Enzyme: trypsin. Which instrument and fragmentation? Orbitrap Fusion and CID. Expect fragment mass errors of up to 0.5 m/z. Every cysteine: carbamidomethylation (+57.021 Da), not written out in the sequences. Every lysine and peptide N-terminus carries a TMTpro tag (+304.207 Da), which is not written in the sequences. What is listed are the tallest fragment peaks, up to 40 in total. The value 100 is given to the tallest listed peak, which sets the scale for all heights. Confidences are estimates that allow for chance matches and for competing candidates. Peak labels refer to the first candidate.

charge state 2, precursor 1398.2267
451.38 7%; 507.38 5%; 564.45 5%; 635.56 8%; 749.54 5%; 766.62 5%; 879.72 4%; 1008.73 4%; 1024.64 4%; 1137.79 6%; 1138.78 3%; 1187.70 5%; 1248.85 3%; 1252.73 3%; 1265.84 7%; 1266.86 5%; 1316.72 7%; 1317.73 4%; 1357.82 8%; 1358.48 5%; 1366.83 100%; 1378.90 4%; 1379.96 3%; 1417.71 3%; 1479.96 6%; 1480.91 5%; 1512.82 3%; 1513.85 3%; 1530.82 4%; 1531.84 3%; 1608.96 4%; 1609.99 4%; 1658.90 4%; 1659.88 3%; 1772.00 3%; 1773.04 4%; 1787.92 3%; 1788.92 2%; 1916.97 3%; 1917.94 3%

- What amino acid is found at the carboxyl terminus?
  Lysine [K].

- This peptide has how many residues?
  Residues: 18.

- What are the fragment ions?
  451.38 y1 +K; 564.45 y2 +L; 635.56 y3 +A; 766.62 y4 +M; 879.72 y5 +L; 1008.73 y6 +E; 1137.79 y7 +E; 1265.84 y8 +Q; 1378.90 y9 +L; 1479.96 y10 +T; 1608.96 y11 +E; 1772.00 y12 +Y; 507.38 b2 +SD; 1024.64 b6; 1187.70 b7 +Y; 1316.72 b8 +E; 1417.71 b9 +T; 1530.82 b10 +L; 1658.90 b11 +Q; 1787.92 b12 +E; 1916.97 b13 +E; 1248.85 y8-NH3; 1512.82 b10-H2O; 1513.85 b10-NH3; 1138.78 y7 iso1; 1266.86 y8 iso1; 1317.73 b8 iso1; 1379.96 y9 iso1; 1480.91 y10 iso1; 1531.84 b10 iso1; 1609.99 y11 iso1; 1659.88 b11 iso1; 1773.04 y12 iso1; 1788.92 b12 iso1; 1917.94 b13 iso1

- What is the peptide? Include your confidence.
  SDLEM[Oxidation]QYETLQEELMALK
Posterior probability: 0.99
Lower-ranked matches: none

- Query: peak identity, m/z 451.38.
  The peak at m/z 451.38 comes from y1, that is, the last residue (K), charge 1+.

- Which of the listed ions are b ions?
  b2, b6, b7, b8, b9, b10, b11, b12 and b13.

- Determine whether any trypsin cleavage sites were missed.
  No missed sites.